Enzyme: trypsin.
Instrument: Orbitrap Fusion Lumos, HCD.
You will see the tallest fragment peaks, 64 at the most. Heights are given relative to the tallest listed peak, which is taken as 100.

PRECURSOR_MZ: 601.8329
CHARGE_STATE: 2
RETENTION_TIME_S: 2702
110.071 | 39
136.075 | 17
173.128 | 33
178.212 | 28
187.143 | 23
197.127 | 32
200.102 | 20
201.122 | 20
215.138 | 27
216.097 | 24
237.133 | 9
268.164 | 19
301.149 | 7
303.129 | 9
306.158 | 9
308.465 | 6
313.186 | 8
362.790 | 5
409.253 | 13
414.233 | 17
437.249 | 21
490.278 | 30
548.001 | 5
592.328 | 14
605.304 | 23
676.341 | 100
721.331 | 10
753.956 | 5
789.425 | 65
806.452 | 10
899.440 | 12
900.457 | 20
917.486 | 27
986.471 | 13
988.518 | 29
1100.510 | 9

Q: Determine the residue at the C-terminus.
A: R = arginine.

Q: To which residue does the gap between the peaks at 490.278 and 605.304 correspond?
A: The residue matching the gap of 115.026 is aspartate (D), residue mass 115.027.

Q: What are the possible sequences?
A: LTAQIADALMR
Conf.: 99%
Runners-up: n/a

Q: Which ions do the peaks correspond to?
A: 187.143: a2, 197.127: b2-H2O, 200.102: int(AQ), 215.138: b2, 268.164: b3-H2O, 301.149: int(TAQ), 306.158: y2, 313.186: int(AQI), 414.233: b4, 490.278: y4, 605.304: y5, 676.341: y6, 789.425: y7, 900.457: y8-NH3, 917.486: y8, 988.518: y9

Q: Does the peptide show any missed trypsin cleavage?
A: Count: 0.

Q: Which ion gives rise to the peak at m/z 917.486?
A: The annotation at m/z 917.486 is y8, which stands for the last 8 residues (QIADALMR), charge 1+.

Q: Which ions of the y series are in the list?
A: y2, y4, y5, y6, y7, y8 and y9.

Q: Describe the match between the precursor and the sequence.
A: The mass error is +2.0 ppm, as the calculated m/z is 601.8317.